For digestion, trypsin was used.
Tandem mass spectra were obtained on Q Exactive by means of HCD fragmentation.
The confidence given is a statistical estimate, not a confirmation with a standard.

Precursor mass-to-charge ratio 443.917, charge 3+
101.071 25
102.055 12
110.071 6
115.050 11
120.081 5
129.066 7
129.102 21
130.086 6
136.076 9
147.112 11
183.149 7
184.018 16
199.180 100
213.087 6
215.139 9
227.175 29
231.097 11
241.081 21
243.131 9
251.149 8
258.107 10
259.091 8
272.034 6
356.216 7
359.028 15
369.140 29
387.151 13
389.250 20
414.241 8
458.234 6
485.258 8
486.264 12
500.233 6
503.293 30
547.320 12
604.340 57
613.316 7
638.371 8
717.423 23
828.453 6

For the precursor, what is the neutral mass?
1328.729 Da, the result of (m/z minus 1.00728) times 3.

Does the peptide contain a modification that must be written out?
Yes. Mods: a diglycine remnant of ubiquitin on K9.

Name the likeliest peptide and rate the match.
{"LIEEQLTNK[GG]K": "very high, 99%"}

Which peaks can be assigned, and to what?
199.180 [a2]; 604.340 [y4]; 503.293 [y3]; 227.175 [b2]; 369.140 [internal-EEQ-H2O]; 101.071 [imm(Q)]; 717.423 [y5]; 129.102 [y1-H2O]; 241.081 [internal-EE-H2O]; 389.250 [y2]; 387.151 [internal-EEQ]; 102.055 [imm(E)]; 486.264 [y3-NH3]; 147.112 [y1]; 231.097 [internal-EE-CO]; 258.107 [internal-EQ]; 215.139 [internal-LT]; 243.131 [internal-IE]; 485.258 [b4]; 414.241 [y6-H2O^2+]; 259.091 [internal-EE]; 613.316 [b5]; 356.216 [b3]; 130.086 [y1-NH3]; 500.233 [internal-IEEQ]; 458.234 [internal-TNK[GG]]; 828.453 [y6-NH3]

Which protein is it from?
Protein FAM193A (Fam193a, Q8CGI1), residues 168 to 177.